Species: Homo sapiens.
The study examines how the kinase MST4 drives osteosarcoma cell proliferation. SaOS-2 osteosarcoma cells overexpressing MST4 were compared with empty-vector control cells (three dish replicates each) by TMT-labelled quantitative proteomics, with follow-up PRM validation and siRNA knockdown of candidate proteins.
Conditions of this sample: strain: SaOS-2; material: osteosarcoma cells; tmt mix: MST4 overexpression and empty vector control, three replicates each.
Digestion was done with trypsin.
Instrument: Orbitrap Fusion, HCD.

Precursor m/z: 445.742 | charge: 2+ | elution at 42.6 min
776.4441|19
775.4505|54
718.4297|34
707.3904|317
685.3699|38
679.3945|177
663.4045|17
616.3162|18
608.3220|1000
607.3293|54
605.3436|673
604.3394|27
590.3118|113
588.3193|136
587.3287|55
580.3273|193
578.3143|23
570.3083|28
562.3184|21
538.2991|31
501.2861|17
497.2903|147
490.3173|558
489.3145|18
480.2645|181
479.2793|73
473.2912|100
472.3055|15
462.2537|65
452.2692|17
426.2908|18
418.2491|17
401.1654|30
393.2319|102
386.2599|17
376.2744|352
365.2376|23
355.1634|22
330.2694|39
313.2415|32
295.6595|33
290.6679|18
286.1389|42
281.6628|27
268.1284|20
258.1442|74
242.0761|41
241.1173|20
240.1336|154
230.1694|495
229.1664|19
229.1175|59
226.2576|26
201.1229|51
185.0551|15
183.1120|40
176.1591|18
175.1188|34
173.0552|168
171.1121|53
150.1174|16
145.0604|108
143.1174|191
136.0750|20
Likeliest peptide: (+42.01)-ATEGGGK(+229.16) - fair
Fragment annotation:
490.32 y3
230.17 tag ion
376.27 y1
473.29 y3-NH3
401.17 b4
472.31 y3-H2O